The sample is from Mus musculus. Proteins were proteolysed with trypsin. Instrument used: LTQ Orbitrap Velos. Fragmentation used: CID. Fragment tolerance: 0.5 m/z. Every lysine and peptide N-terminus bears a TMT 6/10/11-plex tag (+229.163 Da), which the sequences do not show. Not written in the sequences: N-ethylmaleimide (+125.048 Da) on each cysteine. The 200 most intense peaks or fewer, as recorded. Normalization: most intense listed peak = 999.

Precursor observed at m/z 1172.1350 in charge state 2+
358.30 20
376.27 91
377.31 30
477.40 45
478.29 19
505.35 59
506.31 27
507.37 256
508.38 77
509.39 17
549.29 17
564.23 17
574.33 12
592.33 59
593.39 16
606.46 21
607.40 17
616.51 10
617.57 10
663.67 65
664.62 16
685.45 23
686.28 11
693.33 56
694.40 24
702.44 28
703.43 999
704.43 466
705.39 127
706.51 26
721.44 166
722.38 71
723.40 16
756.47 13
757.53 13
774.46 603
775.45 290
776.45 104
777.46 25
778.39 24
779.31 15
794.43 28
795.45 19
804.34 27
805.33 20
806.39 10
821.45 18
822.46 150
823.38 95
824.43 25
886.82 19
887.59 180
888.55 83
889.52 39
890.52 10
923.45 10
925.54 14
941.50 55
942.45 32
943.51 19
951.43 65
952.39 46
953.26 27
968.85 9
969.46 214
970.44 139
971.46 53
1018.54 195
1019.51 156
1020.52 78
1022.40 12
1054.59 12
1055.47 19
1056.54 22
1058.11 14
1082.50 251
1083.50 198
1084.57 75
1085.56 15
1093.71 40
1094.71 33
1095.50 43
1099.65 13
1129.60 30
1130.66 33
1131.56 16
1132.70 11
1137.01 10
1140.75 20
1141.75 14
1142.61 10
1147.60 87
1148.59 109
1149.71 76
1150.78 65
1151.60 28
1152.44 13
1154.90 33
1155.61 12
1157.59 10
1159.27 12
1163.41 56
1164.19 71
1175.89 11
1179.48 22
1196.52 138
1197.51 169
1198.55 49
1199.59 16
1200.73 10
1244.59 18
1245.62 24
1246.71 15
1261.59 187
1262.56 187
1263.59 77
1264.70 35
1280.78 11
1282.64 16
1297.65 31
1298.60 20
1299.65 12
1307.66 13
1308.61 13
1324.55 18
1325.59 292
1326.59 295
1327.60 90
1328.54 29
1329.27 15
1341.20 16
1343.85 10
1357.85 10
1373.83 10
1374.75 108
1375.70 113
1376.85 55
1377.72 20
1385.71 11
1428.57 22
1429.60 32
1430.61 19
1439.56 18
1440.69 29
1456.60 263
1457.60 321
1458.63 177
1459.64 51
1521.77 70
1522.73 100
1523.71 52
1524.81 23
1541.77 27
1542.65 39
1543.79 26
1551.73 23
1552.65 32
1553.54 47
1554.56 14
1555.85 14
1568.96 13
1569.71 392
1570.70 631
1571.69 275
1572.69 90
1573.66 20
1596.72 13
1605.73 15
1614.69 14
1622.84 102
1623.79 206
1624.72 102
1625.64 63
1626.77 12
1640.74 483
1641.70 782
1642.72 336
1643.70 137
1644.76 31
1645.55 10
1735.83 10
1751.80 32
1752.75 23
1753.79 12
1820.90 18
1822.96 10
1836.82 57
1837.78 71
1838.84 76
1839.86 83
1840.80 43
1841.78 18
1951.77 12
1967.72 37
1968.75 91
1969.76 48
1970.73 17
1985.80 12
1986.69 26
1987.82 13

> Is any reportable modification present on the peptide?
No, there is none to report.

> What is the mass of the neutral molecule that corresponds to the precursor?
In daltons, 2342.255, from (m/z − 1.00728) × 2.

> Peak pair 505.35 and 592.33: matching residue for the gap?
The separation is 86.98, consistent with serine (S) at residue mass 87.03.

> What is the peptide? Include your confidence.
AGFSETFLNEMIAPVMK
How sure: 99%
Other contenders: nothing close

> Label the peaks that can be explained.
376.27  y1
377.31  y1 isotope
505.35  b3
506.31  b3 isotope
507.37  y2
508.38  y2 isotope
592.33  b4
593.39  b4 isotope
606.46  y3
685.45  y4-H2O
686.28  y4-H2O isotope
693.33  a5
703.43  y4
704.43  y4 isotope
721.44  b5
722.38  b5 isotope
774.46  y5
775.45  y5 isotope
794.43  a6
804.34  b6-H2O
822.46  b6
823.38  b6 isotope
887.59  y6
888.55  y6 isotope
941.50  a7
951.43  b7-H2O
969.46  b7
970.44  b7 isotope
1018.54  y7
1019.51  y7 isotope
1082.50  b8
1083.50  b8 isotope
1129.60  y8-H2O
1147.60  y8
1179.48  b9-NH3
1196.52  b9
1261.59  y9
1262.56  y9 isotope
1297.65  a10
1325.59  b10
1326.59  b10 isotope
1374.75  y10
1375.70  y10 isotope
1456.60  b11
1521.77  y11
1541.77  a12
1551.73  b12-H2O
1552.65  b12-NH3
1569.71  b12
1622.84  y12
1623.79  b13-NH3
1624.72  b13-NH3 isotope
1640.74  b13
1751.80  y13
1752.75  y13 isotope
1836.82  b15
1837.78  b15 isotope

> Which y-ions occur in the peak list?
y1, y2, y3, y4, y5, y6, y7, y8, y9, y10, y11, y12 and y13.

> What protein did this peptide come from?
Prenylcysteine oxidase 1 (Pcyox1, Q9CQF9), residues 206 to 222.

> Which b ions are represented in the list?
b3, b4, b5, b6, b7, b8, b9, b10, b11, b12, b13 and b15.

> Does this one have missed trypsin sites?
Missed cleavages: none.